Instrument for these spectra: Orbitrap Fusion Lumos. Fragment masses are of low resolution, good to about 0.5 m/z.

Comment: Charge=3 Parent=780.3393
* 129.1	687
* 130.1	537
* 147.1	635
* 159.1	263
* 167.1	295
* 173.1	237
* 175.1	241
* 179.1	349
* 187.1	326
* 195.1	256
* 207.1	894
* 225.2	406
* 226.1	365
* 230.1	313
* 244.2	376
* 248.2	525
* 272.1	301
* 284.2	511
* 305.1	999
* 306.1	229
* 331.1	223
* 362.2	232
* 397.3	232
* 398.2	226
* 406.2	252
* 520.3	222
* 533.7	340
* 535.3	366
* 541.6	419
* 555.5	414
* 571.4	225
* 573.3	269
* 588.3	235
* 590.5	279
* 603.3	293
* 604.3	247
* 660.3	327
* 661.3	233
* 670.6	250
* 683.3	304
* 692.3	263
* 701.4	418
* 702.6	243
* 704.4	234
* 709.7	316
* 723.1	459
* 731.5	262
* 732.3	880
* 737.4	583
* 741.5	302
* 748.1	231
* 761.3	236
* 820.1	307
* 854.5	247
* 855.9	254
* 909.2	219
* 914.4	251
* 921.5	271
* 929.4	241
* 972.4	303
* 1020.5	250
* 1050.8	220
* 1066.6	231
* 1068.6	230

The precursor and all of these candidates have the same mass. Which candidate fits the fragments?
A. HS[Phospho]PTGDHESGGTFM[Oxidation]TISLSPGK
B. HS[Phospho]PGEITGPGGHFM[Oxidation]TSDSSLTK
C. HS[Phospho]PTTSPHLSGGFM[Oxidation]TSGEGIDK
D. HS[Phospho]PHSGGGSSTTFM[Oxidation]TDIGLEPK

B, that is, HS[Phospho]PGEITGPGGHFM[Oxidation]TSDSSLTK.

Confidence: near certain
What each peak is: 129.1 y1-18, 147.1 y1, 207.1 b2-98, 230.1 b4^2, 248.2 y2, 305.1 b2, 535.3 y5, 555.5 b12-98^2, 588.3 b5, 603.3 b6-98, 692.3 y13^2, 701.4 b6, 704.4 b7-98, 737.4 y7, 748.1 p-98^3, 761.3 b8-98, 820.1 y16^2, 972.4 b11-98